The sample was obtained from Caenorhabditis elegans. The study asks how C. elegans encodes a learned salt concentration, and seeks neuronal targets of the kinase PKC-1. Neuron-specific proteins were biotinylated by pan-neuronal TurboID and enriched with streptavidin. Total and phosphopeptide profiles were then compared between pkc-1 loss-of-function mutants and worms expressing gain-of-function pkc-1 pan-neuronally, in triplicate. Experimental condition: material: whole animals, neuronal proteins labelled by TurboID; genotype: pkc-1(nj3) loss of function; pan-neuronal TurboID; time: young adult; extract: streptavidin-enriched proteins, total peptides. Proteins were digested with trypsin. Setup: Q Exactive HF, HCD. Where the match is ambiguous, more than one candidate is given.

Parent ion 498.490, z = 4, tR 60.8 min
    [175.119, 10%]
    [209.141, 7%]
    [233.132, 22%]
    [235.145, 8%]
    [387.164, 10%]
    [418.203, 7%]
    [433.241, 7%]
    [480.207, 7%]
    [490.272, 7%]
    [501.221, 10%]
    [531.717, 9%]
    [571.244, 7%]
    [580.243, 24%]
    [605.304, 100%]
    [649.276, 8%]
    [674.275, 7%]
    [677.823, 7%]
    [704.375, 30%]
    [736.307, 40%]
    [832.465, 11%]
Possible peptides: {"RVFSDVKPGTSSGGDHGC[+57.0215]K": "90%"}
Explained intensity: 61%
Cleavages seen: 6 of 18
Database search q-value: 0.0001
Protein match: Probable elongation factor 1-beta/1-delta 2 (eef-1B.2, Q9U2H9)
Residues: 32-50
Neutral mass: 1989.931 Da
Fragment annotation: 387.16 y12+++, 490.27 b4, 501.22 y4, 531.72 y11++, 571.24 y12-H2O++, 580.24 y12++, 605.30 b5, 704.38 b6, 832.47 b7